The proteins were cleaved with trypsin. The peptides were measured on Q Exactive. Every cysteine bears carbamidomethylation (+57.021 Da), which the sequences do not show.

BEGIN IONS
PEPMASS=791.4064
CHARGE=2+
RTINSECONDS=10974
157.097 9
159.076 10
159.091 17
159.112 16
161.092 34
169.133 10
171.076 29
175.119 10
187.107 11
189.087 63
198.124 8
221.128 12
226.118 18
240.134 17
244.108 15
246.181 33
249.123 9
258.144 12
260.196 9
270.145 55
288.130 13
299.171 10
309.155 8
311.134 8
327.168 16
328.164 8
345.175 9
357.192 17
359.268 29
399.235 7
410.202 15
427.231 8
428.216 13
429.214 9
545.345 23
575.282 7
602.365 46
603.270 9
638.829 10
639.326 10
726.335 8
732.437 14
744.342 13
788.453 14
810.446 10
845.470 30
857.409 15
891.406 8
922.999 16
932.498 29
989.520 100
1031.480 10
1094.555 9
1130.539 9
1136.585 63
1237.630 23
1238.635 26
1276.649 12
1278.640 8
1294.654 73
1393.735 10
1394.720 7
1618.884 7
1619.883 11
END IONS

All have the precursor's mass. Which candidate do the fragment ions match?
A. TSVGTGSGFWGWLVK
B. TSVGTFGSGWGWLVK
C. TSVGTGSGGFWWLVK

Answer: B, TSVGTFGSGWGWLVK. The b and y ion matches total 11 for A, 14 for B and 9 for C.

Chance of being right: 0.99
Peaks accounted for: 989.520 y9, 1294.654 y12, 189.087 b2, 1136.585 y10, 270.145 b3-H2O, 602.365 y5, 161.092 a2, 246.181 y2, 845.470 y7, 359.268 y3, 171.076 b2-H2O, 932.498 y8, 1238.635 y11 M+1, 1237.630 y11, 545.345 y4, 357.192 int GWL, 240.134 int VGT-H2O, 159.091 imm(W), 159.112 int SV-CO, 327.168 b4-H2O, 244.108 int GW, 788.453 y6, 428.216 b5-H2O, 258.144 int VGT, 1276.649 y12-H2O, 221.128 int TF-CO, 187.107 int SV, 159.076 int GT, 1393.735 y13, 639.326 y12-NH3 2+, 638.829 y12-H2O 2+, 345.175 b4, 249.123 int TF, 157.097 int VG, 575.282 b6-H2O